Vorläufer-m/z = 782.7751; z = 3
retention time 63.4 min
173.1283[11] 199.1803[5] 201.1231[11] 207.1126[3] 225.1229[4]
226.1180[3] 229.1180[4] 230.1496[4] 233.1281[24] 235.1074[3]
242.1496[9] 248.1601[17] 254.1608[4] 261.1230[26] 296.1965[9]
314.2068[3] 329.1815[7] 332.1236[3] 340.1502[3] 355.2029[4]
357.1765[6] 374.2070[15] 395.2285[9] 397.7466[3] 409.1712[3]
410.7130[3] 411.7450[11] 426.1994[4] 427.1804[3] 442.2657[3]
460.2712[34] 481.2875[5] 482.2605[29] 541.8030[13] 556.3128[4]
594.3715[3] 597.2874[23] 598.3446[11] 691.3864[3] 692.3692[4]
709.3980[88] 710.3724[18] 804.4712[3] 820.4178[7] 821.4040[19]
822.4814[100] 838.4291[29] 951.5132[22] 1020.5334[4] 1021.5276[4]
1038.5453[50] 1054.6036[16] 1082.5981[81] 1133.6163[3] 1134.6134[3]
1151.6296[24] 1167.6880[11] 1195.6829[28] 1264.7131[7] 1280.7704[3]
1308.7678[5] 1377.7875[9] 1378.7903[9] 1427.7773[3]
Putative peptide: RPQVLDIPYLLSIQLDSFTK (99%)
Modifications: none
Molecular formula: C109H176N26O31
Theoretical neutral mass: 2345.2995 Da
Precursor error: +1.7 ppm
Cleavages seen: 16 of 19
Protein match: DNA-directed RNA polymerase subunit beta (rpoB, B6ENR3)
Position in protein: 18-37
Residues whose order the peaks leave open: R1-P2, Q3-V4, T19-K20
Fragment matches:
173.1283[11] [int. LS-CO] 199.1803[5] [unknown] 201.1231[11] [int. LS] 207.1126[3] [int. SF-CO] 225.1229[4] [unknown]
226.1180[3] [int. PQ] 229.1180[4] [int. LD] 230.1496[4] [y2-H2O] 233.1281[24] [int. PY-CO] 235.1074[3] [int. SF]
242.1496[9] [int. IQ] 248.1601[17] [y2] 254.1608[4] [b2] 261.1230[26] [int. PY] 296.1965[9] [int. LLS-H2O]
314.2068[3] [int. LLS] 329.1815[7] [int. SIQ] 332.1236[3] [unknown] 340.1502[3] [unknown] 355.2029[4] [b6 2+]
357.1765[6] [int. QLD] 374.2070[15] [int. IPY] 395.2285[9] [y3] 397.7466[3] [unknown] 409.1712[3] [unknown]
410.7130[3] [y7-H2O 2+] 411.7450[11] [b7 2+] 426.1994[4] [unknown] 427.1804[3] [unknown] 442.2657[3] [int. LSIQ]
460.2712[34] [b8 2+] 481.2875[5] [b4] 482.2605[29] [y4] 541.8030[13] [b9 2+] 556.3128[4] [unknown]
594.3715[3] [b5] 597.2874[23] [y5] 598.3446[11] [b10 2+] 691.3864[3] [b6-H2O] 692.3692[4] [b6-NH3]
709.3980[88] [b6] 710.3724[18] [y6] 804.4712[3] [b7-H2O] 820.4178[7] [y7-H2O] 821.4040[19] [y7-NH3]
822.4814[100] [b7] 838.4291[29] [y7] 951.5132[22] [y8] 1020.5334[4] [y9-H2O] 1021.5276[4] [y9-NH3]
1038.5453[50] [y9] 1054.6036[16] [a9] 1082.5981[81] [b9] 1133.6163[3] [y10-H2O] 1134.6134[3] [y10-NH3]
1151.6296[24] [y10] 1167.6880[11] [a10] 1195.6829[28] [b10] 1264.7131[7] [y11] 1280.7704[3] [a11]
1308.7678[5] [b11] 1377.7875[9] [b12-H2O] 1378.7903[9] [b12-H2O M+1] 1427.7773[3] [y12]

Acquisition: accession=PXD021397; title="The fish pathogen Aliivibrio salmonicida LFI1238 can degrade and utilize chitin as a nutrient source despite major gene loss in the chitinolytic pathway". Biological source: Aliivibrio salmonicida LFI1238. Conditions of this sample: strain: LFI1238; medium: minimal medium with 1% beta-chitin as sole carbon source; time: mid-exponential phase. Digested with trypsin. Acquisition details: instrument Q Exactive, fragmentation HCD.